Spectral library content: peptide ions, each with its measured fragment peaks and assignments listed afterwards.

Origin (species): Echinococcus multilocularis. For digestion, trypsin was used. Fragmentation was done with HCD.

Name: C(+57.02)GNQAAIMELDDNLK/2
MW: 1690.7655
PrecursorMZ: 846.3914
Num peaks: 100
120.081 24
127.050 16
129.102 37 y1-H2O
130.087 19 y1-NH3
132.077 9
133.043 50 a1
136.075 9
147.113 42 y1
175.119 15
185.128 10 int(AI)
190.065 14 a2
193.109 13
200.103 8 int(QA)
201.033 11
209.104 9
217.075 13
217.136 10
218.060 66 b2
226.082 15
230.077 11 int(DN)
230.149 11
235.108 10
243.109 24 int(NQ)
248.161 35
252.099 9
260.196 17 y2
261.090 15 int(ME)
263.102 13
269.105 22
271.141 9 int(QAA)
283.104 8
297.119 10
300.129 11 int(GNQ)
302.635 23
309.119 12
315.074 19 b3-NH3
332.102 100 b3
337.116 8
340.148 12
345.103 16 int(DDN)
349.130 57
354.145 25
357.214 14 y3-NH3
358.117 10
361.245 12
371.167 10 int(GNQA)
372.167 93
374.174 14 int(IME)
374.239 42 y3
406.138 9
408.151 9
423.163 9
425.180 10
426.108 11
432.281 32
442.147 9 b4-H2O
443.134 40 b4-NH3
445.208 10 int(AIME)
458.190 21 int(LDDN)
460.161 45 b4
469.152 22
472.235 8
475.209 14
486.176 30
489.268 52 y4
497.143 24
503.208 27
514.173 38 b5-NH3
531.202 19 b5
537.740 8
540.191 19
557.212 16
568.184 20
585.209 26 b6-NH3
587.275 9
602.232 19 b6
604.302 44
616.292 12
683.291 8
698.289 12 b7-NH3
700.338 8
701.236 8
715.311 8
717.377 42 y6
730.393 23
828.400 15
829.386 9 y7-NH3
831.352 12
977.461 90 y8
979.453 10
1042.503 12
1061.531 11
1078.582 19
1090.544 54 y9
1092.527 9
1161.581 70 y10
1163.566 18
1191.690 20
1232.621 40 y11
1322.707 17
Probability correct: 99%

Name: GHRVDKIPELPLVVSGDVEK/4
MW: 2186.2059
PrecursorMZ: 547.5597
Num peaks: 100
155.118 16
157.097 8
159.093 4
171.112 10
171.149 6
173.129 4
175.119 10
183.113 26
183.149 13
185.128 7
185.165 10
187.090 5
187.108 9
199.107 11
199.180 9
200.139 100
201.123 7
211.144 18
215.139 5
227.102 34
227.176 5
228.134 18
229.116 5
235.093 5
240.134 8
243.134 6
249.159 12
258.145 24 y2-H2O
260.087 11
265.120 4
270.180 23
272.171 20
276.154 22 y2
293.114 14
299.171 9
302.637 22
307.143 18
310.212 4
314.172 5
331.162 6
332.159 4
340.185 22
355.267 5
359.155 10
369.248 5
375.224 10 y3
383.264 6
389.239 13
391.196 7
395.719 4
401.314 4
406.198 7
408.224 4
415.234 4
418.174 7
436.185 5
452.260 8 b8++
452.722 5
460.274 16
477.233 8
488.201 4
549.271 8
554.328 17
565.298 24
565.808 9
573.349 13
573.828 7
607.859 5
611.352 27
621.852 7 b11++
634.302 62 y6
663.355 7
664.385 10
667.425 7
671.385 6
673.387 8
675.375 4 b6-H2O
678.390 6 b12++
684.389 7
693.380 6 b6
702.404 19
703.398 10
710.421 16
733.371 34 y7
788.452 4 b7-H2O
790.438 4
793.400 4
794.392 11
805.428 10
806.455 14 b7
823.513 6
832.437 9 y8
865.466 48
903.507 7 b8
905.427 6
922.464 4
988.543 6 y18-NH3++
989.541 6
1016.600 7
1032.563 7 b9
Probability correct: 99%

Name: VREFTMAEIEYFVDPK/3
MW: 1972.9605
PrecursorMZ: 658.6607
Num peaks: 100
136.076 30 imm. Y
147.113 14 y1
157.133 35
158.093 4
159.092 8
173.092 3
173.128 5
175.119 19
183.113 4
185.128 40
185.165 6
187.145 4
197.128 10
199.180 10
201.086 10
201.123 7
213.086 5
213.160 4
215.138 19
215.905 19
216.098 3
219.149 6
221.129 11
225.123 5
226.155 14 y2-H2O
227.175 6
228.134 5
229.117 3
232.140 8
243.134 22
244.166 100 y2
247.143 6
249.123 7
252.109 4
257.125 4
265.118 5
283.143 5
293.114 4
299.170 4
302.639 9
311.138 7
314.170 29
320.662 4
331.208 5
338.143 6
338.183 16
356.216 6
359.195 9 y3
362.170 8 int(FVD)
377.214 5
381.164 3
399.176 7
422.173 4 int(EYF-H2O)
427.255 15
440.181 3 int(EYF)
444.292 8
448.251 8
451.228 4
458.258 5 y4
484.265 3
488.275 5
512.257 8
525.231 4 int(YFVD)
533.273 4
543.359 6
561.337 21
605.329 15 y5
615.322 8 b5-H2O
633.334 12 b5
640.321 5
646.357 9
647.351 8
667.334 4
676.362 19
720.356 3
736.374 7
759.427 5
760.401 22
764.378 20 b6
768.391 27 y6
770.382 3
775.430 42
807.420 8 a7
813.441 6
818.416 6
819.421 7
835.414 24 b7
888.511 26
897.430 16 y7
936.464 19 a8
964.456 66 b8
977.410 4
978.442 3
1001.600 12
1010.516 5 y8
1035.478 3
1077.536 6 b9
1100.573 5
1130.651 10
1206.578 8 b10
Probability correct: 99%

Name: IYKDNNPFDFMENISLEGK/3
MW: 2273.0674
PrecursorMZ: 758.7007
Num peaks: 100
157.134 10
159.092 24
169.134 9
171.113 13
173.129 100
175.087 9
175.119 28
183.113 19
183.150 20
185.129 9
185.165 12
186.124 18 y2-H2O
187.108 14 y2-NH3
197.129 9
199.181 16
200.139 27
201.123 55
203.119 14
204.135 62 y2
212.103 19
215.139 15
215.956 62
217.097 11
217.134 29
226.119 14
228.135 13
229.119 10
230.096 12
233.094 19
235.107 14
242.151 9
243.135 14
244.093 15
244.131 9
245.127 11
247.146 10
249.159 47 a2
251.122 11
258.089 27
261.092 12
261.156 21
262.122 10
262.152 30
263.103 22
277.156 14 b2
279.118 9
288.203 12
289.134 13
297.156 19
302.651 35
315.167 39 y3-H2O
333.178 33 y3
360.157 43 int(PFD)
375.134 13 int(MEN)
386.186 15
408.192 9
410.170 9 int(FDF)
414.698 9 b7-NH3++
426.199 9
446.261 23 y4
455.193 20
472.217 10 int(KDNN)
533.295 78 y5
569.269 9
573.258 9
618.250 14
635.278 18
646.378 15 y6
664.304 10
669.316 9
672.374 10
731.341 21 b6-NH3
748.364 52 b6
760.422 40 y7
770.415 13
791.332 9
793.339 9
801.451 9
831.364 26
852.380 9
871.452 9 y8-H2O
872.447 12
889.466 49 y8
904.495 10
942.482 12
962.034 22
963.522 9
994.425 19
1020.505 26 y9
1026.564 11
1052.438 10
1061.465 9
1062.460 10
1079.513 12 a9
1107.515 13 b9
1140.646 10
1155.114 10
1165.537 9
1167.563 20
1282.591 22 y11
Probability correct: 99%